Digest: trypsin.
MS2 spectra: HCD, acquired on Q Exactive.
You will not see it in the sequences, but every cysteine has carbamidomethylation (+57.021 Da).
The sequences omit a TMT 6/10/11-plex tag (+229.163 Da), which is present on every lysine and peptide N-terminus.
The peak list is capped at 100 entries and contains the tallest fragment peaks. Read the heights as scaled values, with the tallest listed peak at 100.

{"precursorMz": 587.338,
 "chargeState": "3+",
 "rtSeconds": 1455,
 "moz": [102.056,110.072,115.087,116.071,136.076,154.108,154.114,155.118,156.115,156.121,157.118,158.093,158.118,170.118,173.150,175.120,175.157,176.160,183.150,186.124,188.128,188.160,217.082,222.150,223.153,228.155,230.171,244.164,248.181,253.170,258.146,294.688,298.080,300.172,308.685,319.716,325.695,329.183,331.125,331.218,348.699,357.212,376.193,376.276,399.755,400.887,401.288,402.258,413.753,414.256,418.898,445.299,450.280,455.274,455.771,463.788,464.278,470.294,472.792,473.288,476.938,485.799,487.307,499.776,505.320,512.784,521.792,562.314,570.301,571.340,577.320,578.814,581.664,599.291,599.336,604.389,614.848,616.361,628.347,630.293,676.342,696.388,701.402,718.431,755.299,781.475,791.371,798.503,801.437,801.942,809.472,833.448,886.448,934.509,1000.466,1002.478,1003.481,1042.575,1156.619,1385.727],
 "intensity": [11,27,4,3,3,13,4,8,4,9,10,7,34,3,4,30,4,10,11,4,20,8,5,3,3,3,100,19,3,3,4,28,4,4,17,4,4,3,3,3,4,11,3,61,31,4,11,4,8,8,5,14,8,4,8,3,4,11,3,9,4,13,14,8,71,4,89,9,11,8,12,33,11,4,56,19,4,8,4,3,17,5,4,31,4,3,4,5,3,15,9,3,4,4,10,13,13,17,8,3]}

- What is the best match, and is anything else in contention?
  TREPITDNVEK, confident

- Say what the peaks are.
  imm(E) (102.056) | TD internal (217.082) | tag ion (230.171) | b2(2+) (244.164) | b3-17(2+) (300.172) | b3(2+) (308.685) | TDN internal (331.125) | b1 (331.218) | b4-17(2+) (348.699) | b4(2+) (357.212) | y1 (376.276) | b5(2+) (413.753) | b5(2+) isotope (414.256) | b6-18(2+) (455.274) | b6(2+) (464.278) | b2-17 (470.294) | y2-18 (487.307) | y2 (505.320) | b7-18(2+) (512.784) | b7(2+) (521.792) | b8-17(2+) (570.301) | b8(2+) (578.814) | precursor-17(3+) (581.664) | b3-17 (599.336) | y3 (604.389) | b3 (616.361) | b9(2+) (628.347) | b4-17 (696.388) | y4-17 (701.402) | y4 (718.431) | b5-17 (809.472) | y6 (934.509) | b7 (1042.575) | b8 (1156.619)